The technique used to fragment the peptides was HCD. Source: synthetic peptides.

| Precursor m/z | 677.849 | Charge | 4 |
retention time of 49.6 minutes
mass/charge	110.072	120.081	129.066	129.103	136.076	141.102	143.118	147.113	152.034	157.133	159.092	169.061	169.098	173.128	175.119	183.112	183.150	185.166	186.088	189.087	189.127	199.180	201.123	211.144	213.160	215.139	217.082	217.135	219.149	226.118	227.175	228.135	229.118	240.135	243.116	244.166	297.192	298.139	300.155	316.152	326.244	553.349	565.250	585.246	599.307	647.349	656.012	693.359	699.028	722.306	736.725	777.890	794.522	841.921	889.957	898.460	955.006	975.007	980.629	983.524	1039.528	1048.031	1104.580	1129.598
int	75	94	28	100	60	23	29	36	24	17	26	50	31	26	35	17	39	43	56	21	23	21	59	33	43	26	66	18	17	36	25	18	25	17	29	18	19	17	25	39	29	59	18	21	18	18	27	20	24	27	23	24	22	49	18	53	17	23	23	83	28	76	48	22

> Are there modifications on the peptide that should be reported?
Affirmative: carbamidomethylation on C22.

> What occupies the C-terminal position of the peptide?
Arginine (R).

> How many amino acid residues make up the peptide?
A total of 23 residues.

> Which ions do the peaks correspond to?
H immonium at 110.072, Y immonium at 136.076, b_2-NH3 at 169.061, y_1 at 175.119, b_2 at 186.088, int. SEV-H2O at 298.139, int. LEG at 300.155, int. SEV at 316.152, y_4 at 585.246, y_14+++ at 599.307, y_16+++ at 656.012, y_17+++ at 699.028, y_5 at 722.306, y_18+++ at 736.725, y_12++ at 777.890, y_13++ at 841.921, y_14-NH3++ at 889.957, y_14++ at 898.460, y_15++ at 955.006, y_16-NH3++ at 975.007, y_16++ at 983.524, y_17-NH3++ at 1039.528, y_17++ at 1048.031, y_18++ at 1104.580

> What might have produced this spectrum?
GQSEVLEGLLQQVRALHQHYSC(cam)R
Estimated probability: 99%